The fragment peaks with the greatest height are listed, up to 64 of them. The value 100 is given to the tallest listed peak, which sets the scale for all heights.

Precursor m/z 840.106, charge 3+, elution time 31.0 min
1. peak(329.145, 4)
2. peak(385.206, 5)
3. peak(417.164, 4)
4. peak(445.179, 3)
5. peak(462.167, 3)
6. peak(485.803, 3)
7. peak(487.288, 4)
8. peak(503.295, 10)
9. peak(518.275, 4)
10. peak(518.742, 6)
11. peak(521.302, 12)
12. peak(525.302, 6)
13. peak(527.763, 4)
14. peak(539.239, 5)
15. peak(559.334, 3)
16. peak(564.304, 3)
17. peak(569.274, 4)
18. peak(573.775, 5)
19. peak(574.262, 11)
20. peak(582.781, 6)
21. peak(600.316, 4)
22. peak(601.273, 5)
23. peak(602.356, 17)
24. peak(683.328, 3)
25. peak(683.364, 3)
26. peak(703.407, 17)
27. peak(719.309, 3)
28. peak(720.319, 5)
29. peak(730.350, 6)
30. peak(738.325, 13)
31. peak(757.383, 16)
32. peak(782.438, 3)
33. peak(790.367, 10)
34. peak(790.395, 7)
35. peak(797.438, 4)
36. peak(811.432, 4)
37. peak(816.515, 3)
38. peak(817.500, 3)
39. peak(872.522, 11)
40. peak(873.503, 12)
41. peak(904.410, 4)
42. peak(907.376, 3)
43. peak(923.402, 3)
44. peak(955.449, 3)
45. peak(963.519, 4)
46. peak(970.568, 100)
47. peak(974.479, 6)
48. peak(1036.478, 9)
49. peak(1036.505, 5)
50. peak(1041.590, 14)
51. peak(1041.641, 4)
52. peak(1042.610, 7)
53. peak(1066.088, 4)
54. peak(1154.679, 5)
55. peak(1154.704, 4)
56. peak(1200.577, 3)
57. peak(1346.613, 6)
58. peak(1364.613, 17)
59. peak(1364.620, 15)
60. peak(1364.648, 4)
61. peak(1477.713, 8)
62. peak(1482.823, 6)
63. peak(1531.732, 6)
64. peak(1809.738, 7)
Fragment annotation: 503.295 y5 | 602.356 y6 | 703.407 y7 | 873.503 y9 | 970.568 y10 | 1041.590 y11 | 521.302 y11++ | 1154.679 y12 | 1482.823 y15 | 738.325 b7 | 923.402 b9 | 1036.505 b10 | 1364.620 b13 | 1477.713 b14 | 963.519 y19-H2O++ | 720.319 b7-H2O | 1346.613 b13-H2O | 1531.732 b15-NH3 | 329.145 internal QAE | 385.206 internal AEIA
Plausible peptides:
* TSADSLYGQLQAEIAPGLTVTGGLR (probable)
Chemical formula: C109H180N30O38; Cleavages seen: 10 of 24; Protein match: TonB-dependent receptor (CC_1750, Q9A7H3); Residues: 371-395; Protein's organism: Caulobacter vibrioides; Residues whose order the peaks leave open: T1-Y7, G8-Q9, Q11-E13, G17-L18, T21-R25

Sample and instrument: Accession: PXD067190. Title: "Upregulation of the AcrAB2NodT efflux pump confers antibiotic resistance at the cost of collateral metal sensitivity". Taxonomy: Caulobacter vibrioides. Sample details: material: whole cells (total protein fraction). The digestion used trypsin. The experiment used timsTOF Pro as its mass spectrometer.